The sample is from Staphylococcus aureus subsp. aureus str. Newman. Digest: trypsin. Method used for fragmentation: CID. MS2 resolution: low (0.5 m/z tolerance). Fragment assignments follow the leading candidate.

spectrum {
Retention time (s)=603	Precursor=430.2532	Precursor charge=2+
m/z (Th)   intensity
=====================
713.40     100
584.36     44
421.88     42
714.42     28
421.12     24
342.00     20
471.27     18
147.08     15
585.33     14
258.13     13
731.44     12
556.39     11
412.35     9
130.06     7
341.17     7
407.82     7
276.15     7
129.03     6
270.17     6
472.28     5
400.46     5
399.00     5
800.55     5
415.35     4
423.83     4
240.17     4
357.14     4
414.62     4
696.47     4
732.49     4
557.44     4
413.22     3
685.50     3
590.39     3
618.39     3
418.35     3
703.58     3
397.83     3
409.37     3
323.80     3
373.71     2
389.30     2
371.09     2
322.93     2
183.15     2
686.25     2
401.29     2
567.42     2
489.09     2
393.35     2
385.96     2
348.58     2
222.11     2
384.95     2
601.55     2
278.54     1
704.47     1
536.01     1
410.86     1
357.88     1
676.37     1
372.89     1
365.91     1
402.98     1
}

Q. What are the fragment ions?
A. 147.08 y1+ +K | 276.15 y2+ +E | 389.30 y3+ +L | 590.39 y5+ +SN | 270.17 b2+ +RI | 357.14 b3+ +S | 471.27 b4+ +N | 584.36 b5+ +L | 713.40 b6+ +E | 130.06 y1-NH3+ | 258.13 y2-H2O+ | 556.39 a5+ | 421.12 p-H2O++ | 472.28 b4+ iso1 | 585.33 b5+ iso1 | 714.42 b6+ iso1

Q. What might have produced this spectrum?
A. RISNLEK
Estimated confidence: very strong

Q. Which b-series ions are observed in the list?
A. b2, b3, b4, b5 and b6.

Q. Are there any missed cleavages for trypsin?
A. 1: after R1.